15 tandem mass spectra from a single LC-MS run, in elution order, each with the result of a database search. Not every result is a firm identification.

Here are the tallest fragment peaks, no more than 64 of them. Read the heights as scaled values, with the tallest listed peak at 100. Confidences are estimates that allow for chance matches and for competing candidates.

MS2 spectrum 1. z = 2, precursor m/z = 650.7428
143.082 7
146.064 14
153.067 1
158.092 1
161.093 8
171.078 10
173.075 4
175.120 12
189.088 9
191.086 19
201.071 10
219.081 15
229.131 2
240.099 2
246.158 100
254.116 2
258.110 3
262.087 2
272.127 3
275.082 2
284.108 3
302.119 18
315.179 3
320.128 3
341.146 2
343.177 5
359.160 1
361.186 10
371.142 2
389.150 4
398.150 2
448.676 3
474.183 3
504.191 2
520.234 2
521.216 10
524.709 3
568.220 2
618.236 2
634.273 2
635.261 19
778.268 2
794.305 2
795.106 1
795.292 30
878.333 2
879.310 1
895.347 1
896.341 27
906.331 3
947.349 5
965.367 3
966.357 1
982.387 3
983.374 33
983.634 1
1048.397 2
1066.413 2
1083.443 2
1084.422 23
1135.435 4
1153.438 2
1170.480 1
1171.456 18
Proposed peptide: no reliable match
Neutral mass: 1299.471 Da

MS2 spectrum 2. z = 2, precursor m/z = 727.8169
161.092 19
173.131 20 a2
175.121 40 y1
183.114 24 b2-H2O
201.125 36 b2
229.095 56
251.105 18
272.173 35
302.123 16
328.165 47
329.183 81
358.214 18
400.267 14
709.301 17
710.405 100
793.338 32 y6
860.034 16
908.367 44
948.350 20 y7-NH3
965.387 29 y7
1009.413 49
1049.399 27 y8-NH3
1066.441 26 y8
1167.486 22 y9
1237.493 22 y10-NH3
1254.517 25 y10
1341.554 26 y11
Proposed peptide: LSSTTD[+57.0215]C[+57.0215]NTQDR (more likely than not)
Neutral mass: 1453.619 Da

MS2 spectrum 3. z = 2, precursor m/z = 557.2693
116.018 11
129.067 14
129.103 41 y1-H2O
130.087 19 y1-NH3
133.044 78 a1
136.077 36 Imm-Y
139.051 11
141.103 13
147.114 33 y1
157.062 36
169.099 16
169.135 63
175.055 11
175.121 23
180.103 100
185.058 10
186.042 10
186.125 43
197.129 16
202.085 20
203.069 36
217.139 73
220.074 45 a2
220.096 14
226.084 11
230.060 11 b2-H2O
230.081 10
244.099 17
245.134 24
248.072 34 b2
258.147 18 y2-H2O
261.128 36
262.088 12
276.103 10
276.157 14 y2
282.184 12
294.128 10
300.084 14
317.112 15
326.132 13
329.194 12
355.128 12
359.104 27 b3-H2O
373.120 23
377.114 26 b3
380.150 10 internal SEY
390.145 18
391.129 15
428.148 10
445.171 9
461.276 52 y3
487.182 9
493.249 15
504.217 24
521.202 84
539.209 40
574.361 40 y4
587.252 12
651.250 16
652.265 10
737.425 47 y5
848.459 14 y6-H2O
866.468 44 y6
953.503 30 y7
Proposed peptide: C[+57.0215]SEYLK[+57.0215]EK (more likely than not)
Neutral mass: 1112.524 Da

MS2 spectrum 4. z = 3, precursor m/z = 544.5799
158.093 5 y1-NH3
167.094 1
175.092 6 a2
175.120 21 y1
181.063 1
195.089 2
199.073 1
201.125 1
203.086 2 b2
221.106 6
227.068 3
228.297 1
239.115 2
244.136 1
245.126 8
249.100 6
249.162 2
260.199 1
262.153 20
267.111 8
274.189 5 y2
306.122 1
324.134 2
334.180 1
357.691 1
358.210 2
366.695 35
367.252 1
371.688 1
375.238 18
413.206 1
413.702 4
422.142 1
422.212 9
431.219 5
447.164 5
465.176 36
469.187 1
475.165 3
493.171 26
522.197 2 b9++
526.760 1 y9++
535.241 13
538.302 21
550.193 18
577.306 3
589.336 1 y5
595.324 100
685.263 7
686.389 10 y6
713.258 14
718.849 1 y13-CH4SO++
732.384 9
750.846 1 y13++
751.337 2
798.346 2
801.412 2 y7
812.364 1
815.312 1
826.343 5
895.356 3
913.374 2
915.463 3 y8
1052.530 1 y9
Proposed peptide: MAEM[+15.9949]THNDPSVEVR (highly likely)
Intensity explained: 13%
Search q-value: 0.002
Neutral mass: 1630.718 Da
Peptide ends: one end was not made by the enzyme
Order not fixed by the main ion series: E3-T5, S10-E12

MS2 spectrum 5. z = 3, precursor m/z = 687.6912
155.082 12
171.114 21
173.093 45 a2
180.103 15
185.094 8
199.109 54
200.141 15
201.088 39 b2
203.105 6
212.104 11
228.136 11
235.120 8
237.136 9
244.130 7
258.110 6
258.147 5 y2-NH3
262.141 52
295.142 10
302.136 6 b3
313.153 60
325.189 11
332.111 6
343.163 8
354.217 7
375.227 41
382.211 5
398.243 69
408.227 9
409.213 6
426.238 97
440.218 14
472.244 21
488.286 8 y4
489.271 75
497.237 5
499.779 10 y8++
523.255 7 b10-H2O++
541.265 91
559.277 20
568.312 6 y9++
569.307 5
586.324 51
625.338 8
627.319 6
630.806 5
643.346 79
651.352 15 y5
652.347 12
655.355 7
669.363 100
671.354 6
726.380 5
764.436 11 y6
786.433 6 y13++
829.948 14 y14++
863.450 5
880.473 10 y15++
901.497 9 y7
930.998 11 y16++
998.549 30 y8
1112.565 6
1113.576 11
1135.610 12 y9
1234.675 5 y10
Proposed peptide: AETTSTVHVHPHLYGK[+27.9949]QK (highly likely)
Intensity explained: 19%
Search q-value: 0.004
Neutral mass: 2060.052 Da
Order not fixed by the main ion series: A1-E2, T6-H8, G15-K18

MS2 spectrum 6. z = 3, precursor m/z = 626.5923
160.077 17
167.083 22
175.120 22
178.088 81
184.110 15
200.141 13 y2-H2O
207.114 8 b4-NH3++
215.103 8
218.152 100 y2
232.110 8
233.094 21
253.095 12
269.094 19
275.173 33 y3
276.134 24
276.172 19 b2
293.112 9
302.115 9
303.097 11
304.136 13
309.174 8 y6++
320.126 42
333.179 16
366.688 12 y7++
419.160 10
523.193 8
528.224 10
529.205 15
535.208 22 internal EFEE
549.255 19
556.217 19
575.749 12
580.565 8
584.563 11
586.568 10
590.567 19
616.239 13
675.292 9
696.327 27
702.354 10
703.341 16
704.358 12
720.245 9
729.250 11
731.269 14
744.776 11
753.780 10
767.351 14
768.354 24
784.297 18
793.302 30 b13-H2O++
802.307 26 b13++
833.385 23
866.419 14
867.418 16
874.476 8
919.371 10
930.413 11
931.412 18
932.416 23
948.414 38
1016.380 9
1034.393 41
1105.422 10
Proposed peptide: FKPGEEFEEDRADGAK plus an iron(III) ion in place of three protons (+52.911 Da), site not determined (less likely)
Neutral mass: 1876.755 Da

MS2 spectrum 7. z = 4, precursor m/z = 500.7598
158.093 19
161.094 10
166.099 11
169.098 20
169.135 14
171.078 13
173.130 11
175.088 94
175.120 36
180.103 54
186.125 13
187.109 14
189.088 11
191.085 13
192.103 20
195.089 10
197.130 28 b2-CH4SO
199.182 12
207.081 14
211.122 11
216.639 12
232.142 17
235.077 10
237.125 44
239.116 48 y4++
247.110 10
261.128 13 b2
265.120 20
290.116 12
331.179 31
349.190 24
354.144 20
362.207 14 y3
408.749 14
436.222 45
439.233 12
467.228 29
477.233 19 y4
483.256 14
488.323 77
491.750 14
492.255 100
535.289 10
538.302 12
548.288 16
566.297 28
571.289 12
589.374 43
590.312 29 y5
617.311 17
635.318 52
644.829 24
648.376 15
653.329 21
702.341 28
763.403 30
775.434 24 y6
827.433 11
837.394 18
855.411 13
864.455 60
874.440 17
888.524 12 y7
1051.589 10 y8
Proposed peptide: IM[+15.9949]STEDKQYLK[+57.0215]LDNTK (about even)
Neutral mass: 1999.010 Da

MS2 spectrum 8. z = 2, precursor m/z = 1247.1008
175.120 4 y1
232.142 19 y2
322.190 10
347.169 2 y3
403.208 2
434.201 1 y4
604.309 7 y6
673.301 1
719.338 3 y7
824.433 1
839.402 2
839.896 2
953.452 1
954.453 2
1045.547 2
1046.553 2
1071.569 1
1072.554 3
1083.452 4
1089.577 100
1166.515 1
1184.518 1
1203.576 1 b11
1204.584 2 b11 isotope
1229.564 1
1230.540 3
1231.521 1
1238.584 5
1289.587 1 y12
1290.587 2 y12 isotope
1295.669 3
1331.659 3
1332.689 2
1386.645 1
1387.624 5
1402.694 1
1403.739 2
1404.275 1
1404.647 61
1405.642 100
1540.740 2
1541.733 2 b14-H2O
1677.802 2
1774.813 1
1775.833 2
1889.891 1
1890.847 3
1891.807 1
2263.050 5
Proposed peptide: STAQAELDHHLNQNVDDGISN[+0.9840]GR picked at isotope +1 (about even)
Neutral mass: 2492.187 Da (M+1 peak)

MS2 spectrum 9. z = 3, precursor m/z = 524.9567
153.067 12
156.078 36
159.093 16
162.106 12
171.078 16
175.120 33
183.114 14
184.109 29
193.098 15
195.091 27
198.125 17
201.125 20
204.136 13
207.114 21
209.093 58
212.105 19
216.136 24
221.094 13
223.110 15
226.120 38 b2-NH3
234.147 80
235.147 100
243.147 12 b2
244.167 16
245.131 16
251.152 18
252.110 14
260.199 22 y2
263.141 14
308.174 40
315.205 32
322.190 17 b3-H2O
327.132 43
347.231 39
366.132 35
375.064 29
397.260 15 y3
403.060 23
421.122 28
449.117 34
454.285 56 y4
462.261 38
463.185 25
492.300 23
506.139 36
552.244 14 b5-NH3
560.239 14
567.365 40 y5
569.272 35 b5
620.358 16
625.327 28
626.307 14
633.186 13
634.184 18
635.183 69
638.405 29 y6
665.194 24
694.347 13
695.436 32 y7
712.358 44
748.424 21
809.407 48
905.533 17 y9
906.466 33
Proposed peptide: NKPNDVN[-17.0265]LGAIGHLK (more likely than not)
Neutral mass: 1571.848 Da

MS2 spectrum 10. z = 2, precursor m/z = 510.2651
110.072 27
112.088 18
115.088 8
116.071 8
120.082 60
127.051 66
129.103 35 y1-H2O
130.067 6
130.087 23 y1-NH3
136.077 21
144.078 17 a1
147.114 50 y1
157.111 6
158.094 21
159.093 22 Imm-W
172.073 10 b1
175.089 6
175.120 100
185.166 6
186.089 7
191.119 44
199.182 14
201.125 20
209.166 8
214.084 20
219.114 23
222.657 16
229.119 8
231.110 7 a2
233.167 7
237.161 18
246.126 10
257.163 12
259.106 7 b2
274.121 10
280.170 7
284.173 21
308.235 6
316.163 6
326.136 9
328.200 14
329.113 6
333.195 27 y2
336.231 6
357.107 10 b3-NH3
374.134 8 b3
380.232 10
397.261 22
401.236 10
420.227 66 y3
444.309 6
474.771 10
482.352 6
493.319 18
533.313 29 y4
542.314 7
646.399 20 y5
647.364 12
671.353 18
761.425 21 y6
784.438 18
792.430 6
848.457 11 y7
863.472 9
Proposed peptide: [+57.0215]-NSDLISWK (highly likely)
Intensity explained: 31%
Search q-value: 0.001
Neutral mass: 1018.516 Da
Order not fixed by the main ion series: none

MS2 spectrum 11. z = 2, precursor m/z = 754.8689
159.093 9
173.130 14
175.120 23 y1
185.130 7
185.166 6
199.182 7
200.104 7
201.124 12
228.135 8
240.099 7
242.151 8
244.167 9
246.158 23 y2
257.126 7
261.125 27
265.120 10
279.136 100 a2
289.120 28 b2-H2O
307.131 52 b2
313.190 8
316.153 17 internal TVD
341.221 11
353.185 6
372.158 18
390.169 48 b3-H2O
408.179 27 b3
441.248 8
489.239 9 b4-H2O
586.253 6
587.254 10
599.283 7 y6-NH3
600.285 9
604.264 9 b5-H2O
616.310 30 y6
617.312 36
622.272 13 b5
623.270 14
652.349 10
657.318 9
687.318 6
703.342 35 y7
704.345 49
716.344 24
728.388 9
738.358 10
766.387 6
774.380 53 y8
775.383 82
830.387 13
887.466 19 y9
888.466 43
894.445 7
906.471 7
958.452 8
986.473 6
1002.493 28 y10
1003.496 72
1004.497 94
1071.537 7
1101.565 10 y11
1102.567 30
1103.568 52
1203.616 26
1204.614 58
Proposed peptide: [+42.0106]-TYTVDIASPSGEAR (highly likely)
Intensity explained: 37%
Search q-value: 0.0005
Neutral mass: 1507.723 Da
Order not fixed by the main ion series: T1-Y2, P9-E12

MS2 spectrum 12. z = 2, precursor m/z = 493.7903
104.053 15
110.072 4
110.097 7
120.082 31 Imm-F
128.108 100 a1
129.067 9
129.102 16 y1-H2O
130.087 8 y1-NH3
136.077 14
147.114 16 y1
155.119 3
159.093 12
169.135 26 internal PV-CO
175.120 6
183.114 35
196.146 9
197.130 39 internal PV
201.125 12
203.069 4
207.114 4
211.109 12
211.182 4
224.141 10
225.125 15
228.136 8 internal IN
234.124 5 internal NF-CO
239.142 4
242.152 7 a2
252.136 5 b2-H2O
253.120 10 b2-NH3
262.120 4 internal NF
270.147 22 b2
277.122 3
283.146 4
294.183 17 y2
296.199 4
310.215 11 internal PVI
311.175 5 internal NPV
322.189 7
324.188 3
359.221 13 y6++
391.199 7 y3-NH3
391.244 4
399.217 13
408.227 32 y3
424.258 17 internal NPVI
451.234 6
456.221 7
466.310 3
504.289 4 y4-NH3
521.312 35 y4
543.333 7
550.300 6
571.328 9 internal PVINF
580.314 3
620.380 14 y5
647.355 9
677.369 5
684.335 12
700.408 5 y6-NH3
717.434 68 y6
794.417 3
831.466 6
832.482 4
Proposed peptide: [+42.0106]-LNPVINFK (more likely than not)
Neutral mass: 985.566 Da

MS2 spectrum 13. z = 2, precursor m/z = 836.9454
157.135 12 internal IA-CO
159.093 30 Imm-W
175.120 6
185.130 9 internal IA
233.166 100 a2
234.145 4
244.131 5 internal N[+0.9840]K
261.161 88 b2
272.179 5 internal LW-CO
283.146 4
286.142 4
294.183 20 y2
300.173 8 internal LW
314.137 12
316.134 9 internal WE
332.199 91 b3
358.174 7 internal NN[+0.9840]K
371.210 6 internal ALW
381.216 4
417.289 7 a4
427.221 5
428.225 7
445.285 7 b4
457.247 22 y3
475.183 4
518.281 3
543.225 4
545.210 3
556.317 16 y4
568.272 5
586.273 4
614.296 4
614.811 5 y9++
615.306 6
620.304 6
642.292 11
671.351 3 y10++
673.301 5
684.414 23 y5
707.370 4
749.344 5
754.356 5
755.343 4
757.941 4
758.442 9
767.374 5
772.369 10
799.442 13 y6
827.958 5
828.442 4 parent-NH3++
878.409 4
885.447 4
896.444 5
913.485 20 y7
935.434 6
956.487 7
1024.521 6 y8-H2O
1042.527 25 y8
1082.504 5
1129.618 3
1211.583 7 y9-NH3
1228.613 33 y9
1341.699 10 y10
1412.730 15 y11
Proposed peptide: FIALWENN[+0.9840]KVYFK (almost certain)
Intensity explained: 77%
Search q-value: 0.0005
Neutral mass: 1671.876 Da
Order not fixed by the main ion series: F1-I2, F12-K13

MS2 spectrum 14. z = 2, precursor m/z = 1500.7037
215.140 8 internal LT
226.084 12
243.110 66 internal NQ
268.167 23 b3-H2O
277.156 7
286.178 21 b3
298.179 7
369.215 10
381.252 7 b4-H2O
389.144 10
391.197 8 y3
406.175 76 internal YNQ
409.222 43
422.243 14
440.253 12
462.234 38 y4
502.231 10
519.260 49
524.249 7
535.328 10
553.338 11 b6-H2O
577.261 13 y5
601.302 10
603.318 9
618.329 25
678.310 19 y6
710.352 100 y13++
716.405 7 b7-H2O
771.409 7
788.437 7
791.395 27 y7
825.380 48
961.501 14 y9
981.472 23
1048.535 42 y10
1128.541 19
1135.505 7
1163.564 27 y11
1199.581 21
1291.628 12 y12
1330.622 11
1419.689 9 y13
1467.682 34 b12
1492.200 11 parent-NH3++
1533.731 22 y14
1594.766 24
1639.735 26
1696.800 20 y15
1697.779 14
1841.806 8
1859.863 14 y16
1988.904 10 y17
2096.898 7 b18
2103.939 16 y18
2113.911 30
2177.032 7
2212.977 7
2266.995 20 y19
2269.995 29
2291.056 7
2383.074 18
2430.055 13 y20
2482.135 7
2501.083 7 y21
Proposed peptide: ALTITAYYDEYYNQQN[+0.9840]SGILTDATDR (almost certain)
Intensity explained: 56%
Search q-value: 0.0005
Neutral mass: 2999.393 Da
Order not fixed by the main ion series: A1-T3, I4-T5, T24-R26

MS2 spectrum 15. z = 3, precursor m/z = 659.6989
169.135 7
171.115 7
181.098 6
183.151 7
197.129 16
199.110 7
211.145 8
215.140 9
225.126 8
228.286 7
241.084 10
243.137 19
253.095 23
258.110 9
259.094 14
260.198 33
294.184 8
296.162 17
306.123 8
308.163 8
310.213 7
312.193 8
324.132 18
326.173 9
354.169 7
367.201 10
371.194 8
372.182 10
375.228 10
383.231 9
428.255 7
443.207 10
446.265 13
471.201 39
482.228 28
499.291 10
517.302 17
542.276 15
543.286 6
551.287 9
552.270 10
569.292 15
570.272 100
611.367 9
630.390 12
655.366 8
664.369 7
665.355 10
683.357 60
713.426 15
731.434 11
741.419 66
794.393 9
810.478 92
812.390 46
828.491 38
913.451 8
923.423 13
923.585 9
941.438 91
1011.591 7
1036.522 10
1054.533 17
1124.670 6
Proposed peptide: no peptide assigned
Neutral mass: 1976.075 Da

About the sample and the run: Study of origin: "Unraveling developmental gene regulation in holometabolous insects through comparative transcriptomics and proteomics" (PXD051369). The sample was obtained from Bombyx mori. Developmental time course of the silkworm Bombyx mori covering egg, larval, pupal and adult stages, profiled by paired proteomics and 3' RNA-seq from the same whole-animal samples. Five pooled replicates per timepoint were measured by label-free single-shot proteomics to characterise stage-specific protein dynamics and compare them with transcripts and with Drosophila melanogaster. The proteins underwent trypsin digestion. Data were collected with HCD fragmentation on Orbitrap Exploris 480.